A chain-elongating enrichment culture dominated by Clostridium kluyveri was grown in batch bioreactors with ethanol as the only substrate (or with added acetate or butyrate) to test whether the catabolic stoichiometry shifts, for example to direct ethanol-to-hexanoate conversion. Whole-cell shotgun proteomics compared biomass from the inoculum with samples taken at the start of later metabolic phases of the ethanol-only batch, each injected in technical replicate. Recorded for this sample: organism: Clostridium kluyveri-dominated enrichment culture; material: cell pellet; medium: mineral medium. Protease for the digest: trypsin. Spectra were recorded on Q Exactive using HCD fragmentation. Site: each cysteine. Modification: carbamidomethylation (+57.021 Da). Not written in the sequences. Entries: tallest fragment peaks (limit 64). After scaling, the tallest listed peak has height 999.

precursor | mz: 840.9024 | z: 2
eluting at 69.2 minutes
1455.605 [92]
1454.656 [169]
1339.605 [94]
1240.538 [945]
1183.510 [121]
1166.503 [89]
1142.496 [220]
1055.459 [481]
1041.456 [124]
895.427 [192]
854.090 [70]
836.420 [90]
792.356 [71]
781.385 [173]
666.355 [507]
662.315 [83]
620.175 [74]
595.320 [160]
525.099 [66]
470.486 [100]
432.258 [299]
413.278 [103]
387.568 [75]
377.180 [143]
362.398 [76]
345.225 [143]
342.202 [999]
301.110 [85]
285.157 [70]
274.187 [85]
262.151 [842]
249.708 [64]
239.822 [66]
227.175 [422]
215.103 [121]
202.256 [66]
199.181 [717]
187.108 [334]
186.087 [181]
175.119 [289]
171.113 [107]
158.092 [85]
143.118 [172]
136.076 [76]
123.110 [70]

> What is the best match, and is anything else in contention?
LLDVGQCNDAYSAVR, probability 99%

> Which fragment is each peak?
136.076 -> immonium Y; 143.118 -> int. AV-CO; 158.092 -> y1-NH3; 171.113 -> int. AV; 175.119 -> y1; 186.087 -> int. GQ; 187.108 -> int. DV-CO; 199.181 -> a2; 215.103 -> int. DV; 227.175 -> b2; 274.187 -> y2; 285.157 -> int. VGQ; 342.202 -> b3; 345.225 -> y3; 432.258 -> y4; 595.320 -> y5; 666.355 -> y6; 781.385 -> y7; 895.427 -> y8; 1055.459 -> y9; 1183.510 -> y10; 1240.538 -> y11; 1339.605 -> y12